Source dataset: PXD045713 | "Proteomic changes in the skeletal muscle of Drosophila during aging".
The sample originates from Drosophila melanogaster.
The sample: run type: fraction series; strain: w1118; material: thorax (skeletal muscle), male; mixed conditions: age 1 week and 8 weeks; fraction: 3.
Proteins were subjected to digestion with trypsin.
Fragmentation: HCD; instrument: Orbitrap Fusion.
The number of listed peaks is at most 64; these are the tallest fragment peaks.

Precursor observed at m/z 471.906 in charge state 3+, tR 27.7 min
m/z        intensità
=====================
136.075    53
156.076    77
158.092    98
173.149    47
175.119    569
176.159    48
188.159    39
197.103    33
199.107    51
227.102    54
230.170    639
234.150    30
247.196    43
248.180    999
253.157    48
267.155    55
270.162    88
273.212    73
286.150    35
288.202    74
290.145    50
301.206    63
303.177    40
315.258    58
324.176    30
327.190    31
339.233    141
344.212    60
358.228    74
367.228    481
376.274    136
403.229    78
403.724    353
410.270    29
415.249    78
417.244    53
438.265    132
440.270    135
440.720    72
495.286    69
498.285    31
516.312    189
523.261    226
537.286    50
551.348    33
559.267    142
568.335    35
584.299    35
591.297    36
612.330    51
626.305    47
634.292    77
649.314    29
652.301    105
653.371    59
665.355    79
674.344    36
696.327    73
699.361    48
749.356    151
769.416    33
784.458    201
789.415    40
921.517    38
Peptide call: [+229.1629]-HPSNPEGYAGR
Confidence in the match: 0.99
Mods: a TMT 6/10/11-plex tag on the N-terminus
Formula: C58[13C]4H93N18[15N]O19
Share of listed intensity explained: 39%
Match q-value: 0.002
Fragment matches:
  175.119 y1
  303.177 y3
  523.261 y5
  652.301 y6
  749.356 y7
  367.228 b1
  665.355 b4
  158.092 y1-NH3
  286.150 y3-NH3
  634.292 y6-H2O
  267.155 b3-H2O++
  324.176 b4-H2O++
  339.233 a1
  136.075 imm Y
  230.170 tag ion